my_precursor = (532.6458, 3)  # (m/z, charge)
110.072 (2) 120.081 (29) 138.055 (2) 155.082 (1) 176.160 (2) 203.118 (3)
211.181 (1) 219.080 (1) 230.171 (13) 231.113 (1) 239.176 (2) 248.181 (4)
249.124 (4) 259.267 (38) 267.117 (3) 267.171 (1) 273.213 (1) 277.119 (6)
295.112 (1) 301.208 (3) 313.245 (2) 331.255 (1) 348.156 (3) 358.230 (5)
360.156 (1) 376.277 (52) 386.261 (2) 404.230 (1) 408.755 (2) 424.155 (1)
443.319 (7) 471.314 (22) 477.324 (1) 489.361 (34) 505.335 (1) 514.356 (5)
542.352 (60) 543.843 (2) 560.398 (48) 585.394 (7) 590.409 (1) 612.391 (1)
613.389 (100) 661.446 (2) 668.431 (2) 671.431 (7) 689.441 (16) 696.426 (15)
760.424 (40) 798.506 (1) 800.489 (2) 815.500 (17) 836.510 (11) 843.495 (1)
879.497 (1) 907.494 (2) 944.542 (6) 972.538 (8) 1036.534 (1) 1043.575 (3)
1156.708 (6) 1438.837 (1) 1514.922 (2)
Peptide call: [TMT6plex]-AGLAAM[Oxidation]FEAIK[TMT6plex]
Confidence: 99%
Next best: none
Mods: a TMT 6/10/11-plex tag on the N-terminus, oxidation on M6 and a TMT 6/10/11-plex tag on K11
Formula: C67[13C]8H124N14[15N]2O19S
Theoretical neutral mass: 1594.9158 Da
Taxon: Bacillus subtilis
Marked peaks:
- y1, 376.277
- y2, 489.361
- y3, 560.398
- y4, 689.441
- y5, 836.510
- b1, 301.208
- b2, 358.230
- b3, 471.314
- b4, 542.352
- b5, 613.389
- b6, 760.424
- b7, 907.494
- b8, 1036.534
- y4-H2O, 671.431
- b6-CH4SO, 696.426
- b7-CH4SO, 843.495
- b8-CH4SO, 972.538
- b9-CH4SO, 1043.575
- a1, 273.213
- a3, 443.319
- a4, 514.356
- a5, 585.394
- a7, 879.497
- int. AM[Oxidation], 219.080
- int. FE-CO, 249.124
- int. M[Oxidation]F-CO, 267.117
- int. FE, 277.119
- int. M[Oxidation]F, 295.112
- int. FEA, 348.156
- int. M[Oxidation]FE, 424.155
- immonium F, 120.081
- cleaved tag, 230.171

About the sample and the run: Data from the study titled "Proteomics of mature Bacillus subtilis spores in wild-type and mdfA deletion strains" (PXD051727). Organism: Bacillus subtilis PY79. Experimental condition: strain: PY79; material: mature spores; extract: high pH reversed-phase peptide fraction; fraction: 6. Protein cleavage by trypsin. The experiment used Orbitrap Fusion as its mass spectrometer.